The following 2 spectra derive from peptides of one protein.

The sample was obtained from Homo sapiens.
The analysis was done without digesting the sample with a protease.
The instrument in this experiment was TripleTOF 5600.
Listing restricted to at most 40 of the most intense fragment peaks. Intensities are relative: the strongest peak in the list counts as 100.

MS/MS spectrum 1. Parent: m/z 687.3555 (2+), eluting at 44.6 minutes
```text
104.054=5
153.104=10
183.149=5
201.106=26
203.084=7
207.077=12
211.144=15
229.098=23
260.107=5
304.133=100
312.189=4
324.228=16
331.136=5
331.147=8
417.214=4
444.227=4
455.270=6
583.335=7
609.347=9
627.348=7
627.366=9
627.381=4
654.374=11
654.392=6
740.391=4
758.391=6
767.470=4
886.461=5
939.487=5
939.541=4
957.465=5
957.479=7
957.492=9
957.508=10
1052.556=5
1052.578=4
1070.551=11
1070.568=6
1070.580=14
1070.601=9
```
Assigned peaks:
b3: 304.13
int(PM-CO): 201.11
int(PM): 229.10
int(PLL): 324.23
int(PL): 211.14
y2: 207.08
b6-H2O: 609.35
b9: 957.49
int(MQA): 331.15
b2: 203.08
b6: 627.35
b7: 758.39
int(PLLM): 455.27
b10: 1070.57
int(PL-CO): 183.15
b8: 886.46
b10-H2O: 1052.56
b9-H2O: 939.49
int(MQ): 260.11
imm M: 104.05
b7-H2O: 740.39
y4: 417.21
int(TPL): 312.19
int(LMQA): 444.23
Proposed peptide: MATPLLMQALPMG
Confidence in the match: secure

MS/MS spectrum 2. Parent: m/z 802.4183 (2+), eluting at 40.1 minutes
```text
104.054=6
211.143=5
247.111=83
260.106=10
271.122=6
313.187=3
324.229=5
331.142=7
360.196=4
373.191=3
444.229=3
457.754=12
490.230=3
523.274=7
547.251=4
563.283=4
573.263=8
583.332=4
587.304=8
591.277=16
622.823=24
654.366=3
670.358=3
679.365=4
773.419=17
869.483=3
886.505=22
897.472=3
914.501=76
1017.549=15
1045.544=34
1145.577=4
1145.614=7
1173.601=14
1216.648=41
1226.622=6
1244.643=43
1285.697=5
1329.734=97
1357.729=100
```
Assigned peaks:
b12: 1357.73
a12: 1329.73
y2: 247.11
b8: 914.50
b11: 1244.64
a11: 1216.65
b9: 1045.54
b11 2+: 622.82
a8: 886.51
b5: 591.28
a9: 1017.55
b10: 1173.60
b8 2+: 457.75
int(MQ): 260.11
b10 2+: 587.30
b5-H2O: 573.26
a10: 1145.61
b9 2+: 523.27
int(MQA): 331.14
b2-NH3: 271.12
b11-H2O: 1226.62
imm M: 104.05
int(PL): 211.14
int(PLL): 324.23
y3: 360.20
a5: 563.28
b12 2+: 679.37
int(PLLMQ): 583.33
b12-H2O 2+: 670.36
b4: 490.23
int(PLLMQA): 654.37
int(LMQ): 373.19
int(QAL): 313.19
b8-NH3: 897.47
int(LMQA): 444.23
Proposed peptide: MRMATPLLMQALPM
Confidence in the match: secure

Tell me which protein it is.
HLA class II histocompatibility antigen gamma chain (CD74, P04233).

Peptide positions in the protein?
MRMATPLLMQALPM (107-120), MATPLLMQALPMG (109-121).

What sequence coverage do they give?
Sequence coverage is 5% (15 of 296 residues).